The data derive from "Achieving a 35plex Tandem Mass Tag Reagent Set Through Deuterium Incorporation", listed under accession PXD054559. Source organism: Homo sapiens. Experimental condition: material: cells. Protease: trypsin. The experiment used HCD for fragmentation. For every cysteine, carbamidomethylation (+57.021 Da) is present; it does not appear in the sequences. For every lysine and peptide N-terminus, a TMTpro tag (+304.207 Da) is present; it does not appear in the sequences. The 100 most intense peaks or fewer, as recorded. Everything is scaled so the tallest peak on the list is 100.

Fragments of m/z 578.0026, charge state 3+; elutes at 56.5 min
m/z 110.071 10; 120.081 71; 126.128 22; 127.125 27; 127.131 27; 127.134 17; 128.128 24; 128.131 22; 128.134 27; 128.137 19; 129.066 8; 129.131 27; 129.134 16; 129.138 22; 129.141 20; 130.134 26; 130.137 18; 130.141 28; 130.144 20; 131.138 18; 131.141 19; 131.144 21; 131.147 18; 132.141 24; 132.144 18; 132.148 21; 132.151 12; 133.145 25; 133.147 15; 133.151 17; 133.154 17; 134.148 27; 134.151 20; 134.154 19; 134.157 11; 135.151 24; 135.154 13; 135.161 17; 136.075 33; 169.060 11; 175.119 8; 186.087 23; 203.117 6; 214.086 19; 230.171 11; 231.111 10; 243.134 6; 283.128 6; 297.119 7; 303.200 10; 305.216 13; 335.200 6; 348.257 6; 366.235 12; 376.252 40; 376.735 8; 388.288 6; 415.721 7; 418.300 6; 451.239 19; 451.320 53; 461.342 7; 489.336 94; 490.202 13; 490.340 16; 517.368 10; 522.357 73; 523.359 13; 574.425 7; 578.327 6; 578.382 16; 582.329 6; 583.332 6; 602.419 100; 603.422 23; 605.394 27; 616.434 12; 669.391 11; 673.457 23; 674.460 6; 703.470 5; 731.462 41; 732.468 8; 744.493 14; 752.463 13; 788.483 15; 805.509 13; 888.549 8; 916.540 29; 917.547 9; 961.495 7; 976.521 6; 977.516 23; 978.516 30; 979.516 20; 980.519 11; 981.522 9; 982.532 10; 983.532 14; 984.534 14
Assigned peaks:
ion	m/z
y1	451.32
y2	522.36
y3	669.39
y3^2	335.20
b1	376.25
b2	489.34
b3	602.42
b4	731.46
b5	788.48
b6	916.54
y3-CH4SO	605.39
y3-CH4SO^2	303.20
y4-CH4SO	752.46
a1	348.26
a2	461.34
a3	574.43
a4	703.47
a6	888.55
int GQ	186.09
int IE	243.13
Imm-F	120.08
cleaved tag	305.22
tag reporter	126.13
tag reporter	127.13
tag reporter	127.13
tag reporter	127.13
tag reporter	128.13
tag reporter	128.13
tag reporter	128.13
tag reporter	128.14
tag reporter	129.13
tag reporter	129.13
tag reporter	129.14
tag reporter	129.14
tag reporter	130.13
tag reporter	130.14
tag reporter	130.14
tag reporter	130.14
tag reporter	131.14
tag reporter	131.14
tag reporter	131.14
tag reporter	131.15
tag reporter	132.14
tag reporter	132.14
tag reporter	132.15
tag reporter	132.15
tag reporter	133.15
tag reporter	133.15
tag reporter	133.15
tag reporter	133.15
tag reporter	134.15
tag reporter	134.15
tag reporter	134.15
tag reporter	134.16
tag reporter	135.15
tag reporter	135.15
tag reporter	135.16
b2 isotope	490.34
y2 isotope	523.36
b3 isotope	603.42
b4 isotope	732.47
b6 isotope	917.55
Best hit: ALIEGQFM(ox)AK
Assignment confidence: 99%
Precursor mass error: -1.5 ppm | Cleavages seen: 9 of 9 | Observed mass: 1730.986 Da | Order not shown by the fragments: none